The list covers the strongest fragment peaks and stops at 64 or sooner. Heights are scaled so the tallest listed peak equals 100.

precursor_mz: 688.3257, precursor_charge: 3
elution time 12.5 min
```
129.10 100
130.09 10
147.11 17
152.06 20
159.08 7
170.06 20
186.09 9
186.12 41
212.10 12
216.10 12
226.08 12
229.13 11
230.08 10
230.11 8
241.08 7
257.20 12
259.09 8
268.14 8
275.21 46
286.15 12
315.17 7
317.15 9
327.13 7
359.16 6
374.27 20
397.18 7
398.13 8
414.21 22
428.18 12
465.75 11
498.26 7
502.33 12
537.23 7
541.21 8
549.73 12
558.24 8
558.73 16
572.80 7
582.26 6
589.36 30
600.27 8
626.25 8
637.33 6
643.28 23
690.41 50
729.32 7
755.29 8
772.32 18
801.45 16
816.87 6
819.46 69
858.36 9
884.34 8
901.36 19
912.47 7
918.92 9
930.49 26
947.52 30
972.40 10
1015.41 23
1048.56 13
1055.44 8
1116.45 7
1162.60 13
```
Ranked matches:
  (carb)-GKGQNDEENTQETSQVKK (confidence 99%)
Modifications: carbamylation on the N-terminus | Precursor error: -0.5 ppm | Intensity explained: 81% | Backbone bonds with an ion: 15 of 17 | From protein: ADP-ribose glycohydrolase MACROD2 (MACROD2, A1Z1Q3) | Residues: 49-66 | Measured neutral mass: 2061.955 Da
Identified fragments: {"147.11": "y1", "275.21": "y2", "374.27": "y3", "502.33": "y4", "589.36": "y5", "690.41": "y6", "819.46": "y7", "947.52": "y8", "1048.56": "y9", "1162.60": "y10", "229.13": "b2", "286.15": "b3", "414.21": "b4", "643.28": "b6", "772.32": "b7", "901.36": "b8", "1015.41": "b9", "1116.45": "b10", "558.73": "b10++", "129.10": "y1-H2O", "130.09": "y1-NH3", "257.20": "y2-H2O", "801.45": "y7-H2O", "930.49": "y8-NH3", "465.75": "y8-NH3++", "572.80": "y10-H2O++", "637.33": "y11-H2O++", "816.87": "y14-NH3++", "212.10": "b2-NH3", "268.14": "b3-H2O", "397.18": "b4-NH3", "626.25": "b6-NH3", "755.29": "b7-NH3", "884.34": "b8-NH3", "549.73": "b10-H2O++", "186.09": "int GQ", "186.12": "int KG", "216.10": "int NT", "230.08": "int ND", "230.11": "int TQ", "241.08": "int EE-H2O", "259.09": "int EE", "315.17": "int SQV", "317.15": "int TSQ"}

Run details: The sample was sourced from Homo sapiens. Sample details: clinical group: histologically normal; time: fetal; material: testis; extract: basic reversed-phase peptide fractionation; method: basic reversed-phase fractionation, LTQ Orbitrap Elite; fraction: 19. Digestion was done with trypsin. Dissociation method: HCD.